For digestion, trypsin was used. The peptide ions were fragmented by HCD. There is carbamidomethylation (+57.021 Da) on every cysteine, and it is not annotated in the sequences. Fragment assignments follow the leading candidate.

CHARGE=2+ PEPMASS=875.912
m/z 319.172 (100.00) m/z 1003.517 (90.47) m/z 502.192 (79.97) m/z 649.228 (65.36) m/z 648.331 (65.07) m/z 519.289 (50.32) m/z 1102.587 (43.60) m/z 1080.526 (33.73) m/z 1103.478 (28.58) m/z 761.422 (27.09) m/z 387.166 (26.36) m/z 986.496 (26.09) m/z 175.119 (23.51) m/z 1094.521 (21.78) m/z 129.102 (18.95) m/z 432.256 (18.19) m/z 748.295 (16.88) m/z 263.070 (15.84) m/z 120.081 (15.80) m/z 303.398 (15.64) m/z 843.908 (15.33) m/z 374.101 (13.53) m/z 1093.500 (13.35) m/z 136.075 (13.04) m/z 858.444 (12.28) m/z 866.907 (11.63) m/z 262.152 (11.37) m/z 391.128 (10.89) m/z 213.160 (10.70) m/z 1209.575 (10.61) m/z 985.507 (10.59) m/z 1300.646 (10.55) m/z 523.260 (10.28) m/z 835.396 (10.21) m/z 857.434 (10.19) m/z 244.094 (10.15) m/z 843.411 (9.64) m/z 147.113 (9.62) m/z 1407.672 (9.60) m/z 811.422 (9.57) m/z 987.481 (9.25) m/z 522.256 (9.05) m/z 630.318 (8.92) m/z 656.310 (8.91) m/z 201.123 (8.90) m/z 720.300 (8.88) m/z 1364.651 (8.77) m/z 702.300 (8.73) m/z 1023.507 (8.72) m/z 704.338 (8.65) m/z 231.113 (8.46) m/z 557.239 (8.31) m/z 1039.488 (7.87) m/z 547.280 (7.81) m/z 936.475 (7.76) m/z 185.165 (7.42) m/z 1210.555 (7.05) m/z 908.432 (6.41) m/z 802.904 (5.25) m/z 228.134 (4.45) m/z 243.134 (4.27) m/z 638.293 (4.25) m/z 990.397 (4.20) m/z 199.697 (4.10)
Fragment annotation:
y_1 +R	175.119
y_2 +S	262.152
y_3 +G	319.172
y_5 +LD	547.280
y_8 +FEI	936.475
y_9 +S	1023.507
y_10 +G	1080.526
y_11 +E	1209.575
y_13 +PT	1407.672
y_13++	704.338
prec-H2O++	866.907
imm. F	120.081
Proposed sequence: AGTGGPTEGSFEILDGSR
Est. probability: 90%
Elemental formula: C73H115N21O29 | Calculated monoisotopic mass: 1749.8170 Da | Explained intensity: 21% | Cleavages seen: 9 of 17 | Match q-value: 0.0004 | Precursor neutral mass: 1749.809 Da